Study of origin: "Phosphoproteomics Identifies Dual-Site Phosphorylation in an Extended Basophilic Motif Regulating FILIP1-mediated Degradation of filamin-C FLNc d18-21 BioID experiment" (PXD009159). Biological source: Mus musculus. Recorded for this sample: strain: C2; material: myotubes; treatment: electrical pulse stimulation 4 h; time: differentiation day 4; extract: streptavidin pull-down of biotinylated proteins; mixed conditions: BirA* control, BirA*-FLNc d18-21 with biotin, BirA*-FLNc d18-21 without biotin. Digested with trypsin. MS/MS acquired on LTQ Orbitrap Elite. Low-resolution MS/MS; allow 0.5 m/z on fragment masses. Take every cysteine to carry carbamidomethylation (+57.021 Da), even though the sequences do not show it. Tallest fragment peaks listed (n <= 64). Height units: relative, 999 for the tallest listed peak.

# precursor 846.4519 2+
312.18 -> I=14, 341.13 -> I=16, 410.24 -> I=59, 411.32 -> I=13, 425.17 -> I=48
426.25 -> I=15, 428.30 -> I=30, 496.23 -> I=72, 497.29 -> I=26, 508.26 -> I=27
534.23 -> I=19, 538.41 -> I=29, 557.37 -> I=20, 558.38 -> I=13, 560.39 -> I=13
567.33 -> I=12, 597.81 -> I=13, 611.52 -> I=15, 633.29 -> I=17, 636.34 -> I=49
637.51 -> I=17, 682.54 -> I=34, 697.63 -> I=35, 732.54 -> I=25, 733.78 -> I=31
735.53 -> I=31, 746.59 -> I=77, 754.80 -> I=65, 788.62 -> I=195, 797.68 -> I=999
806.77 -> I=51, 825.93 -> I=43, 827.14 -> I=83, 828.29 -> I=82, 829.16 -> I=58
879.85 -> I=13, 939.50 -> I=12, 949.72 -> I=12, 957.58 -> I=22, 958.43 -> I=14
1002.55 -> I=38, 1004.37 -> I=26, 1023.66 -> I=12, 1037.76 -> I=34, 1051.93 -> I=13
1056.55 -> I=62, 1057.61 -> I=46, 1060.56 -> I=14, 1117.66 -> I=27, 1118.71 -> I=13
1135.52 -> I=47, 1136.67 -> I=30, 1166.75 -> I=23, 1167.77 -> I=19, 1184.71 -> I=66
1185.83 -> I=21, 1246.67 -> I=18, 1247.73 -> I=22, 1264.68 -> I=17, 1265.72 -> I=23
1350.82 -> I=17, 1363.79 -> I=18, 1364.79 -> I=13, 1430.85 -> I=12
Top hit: ISKVEGTEIVKPS[Phospho]PK [secure]
Mods: phosphorylation on S13 | Error: -0.8 ppm | Share of listed intensity explained: 56% | Organism: Mus musculus | Observed mass: 1690.889 Da | Stretches of unproven order: I1-S2, G6-I9, P12-K15
Labelled peaks: 428.30 -> b4 | 508.26 -> y4 | 538.41 -> y5-H3PO4 | 636.34 -> y5 | 682.54 -> y12^2 | 735.53 -> y6 | 746.59 -> y13^2 | 797.68 -> precursor-H3PO4^2 | 957.58 -> b9 | 958.43 -> b9 M+1 | 1037.76 -> y10-H3PO4 | 1056.55 -> b10 | 1057.61 -> b10 M+1 | 1117.66 -> y10-H2O | 1118.71 -> y10-H2O M+1 | 1135.52 -> y10 | 1136.67 -> y10 M+1 | 1184.71 -> b11 | 1185.83 -> b11 M+1 | 1265.72 -> y12-H3PO4 | 1350.82 -> b13-H3PO4